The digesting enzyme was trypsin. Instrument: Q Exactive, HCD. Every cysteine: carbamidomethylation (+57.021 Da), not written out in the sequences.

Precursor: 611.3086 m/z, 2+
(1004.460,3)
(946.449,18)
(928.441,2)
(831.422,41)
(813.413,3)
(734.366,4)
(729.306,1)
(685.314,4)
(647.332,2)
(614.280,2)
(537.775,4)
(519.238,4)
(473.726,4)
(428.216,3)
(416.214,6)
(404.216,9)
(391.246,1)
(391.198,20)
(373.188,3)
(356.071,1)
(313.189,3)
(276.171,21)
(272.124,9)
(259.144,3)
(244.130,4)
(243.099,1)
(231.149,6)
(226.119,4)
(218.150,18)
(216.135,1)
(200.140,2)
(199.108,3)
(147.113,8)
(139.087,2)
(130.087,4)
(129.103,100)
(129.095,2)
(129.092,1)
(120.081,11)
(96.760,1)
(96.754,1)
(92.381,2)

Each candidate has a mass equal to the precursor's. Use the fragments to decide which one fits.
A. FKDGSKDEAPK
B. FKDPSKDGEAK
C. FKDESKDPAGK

B, which is FKDPSKDGEAK.

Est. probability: 99%
Fragment annotation: y1 = 147.113 | y2 = 218.150 | y4 = 404.216 | y5 = 519.238 | y6 = 647.332 | y7 = 734.366 | y8 = 831.422 | y8 2+ = 416.214 | y9 = 946.449 | y9 2+ = 473.726 | y10 2+ = 537.775 | b2 = 276.171 | b3 = 391.198 | b9 = 1004.460 | y1-H2O = 129.103 | y1-NH3 = 130.087 | y2-H2O = 200.140 | y8-H2O = 813.413 | y9-H2O = 928.441 | b2-NH3 = 259.144 | b3-H2O = 373.188 | internal SK = 216.135 | internal KD = 244.130 | internal PSK = 313.189 | internal KDPS = 428.216 | internal PSKDGE = 614.280 | immonium F = 120.081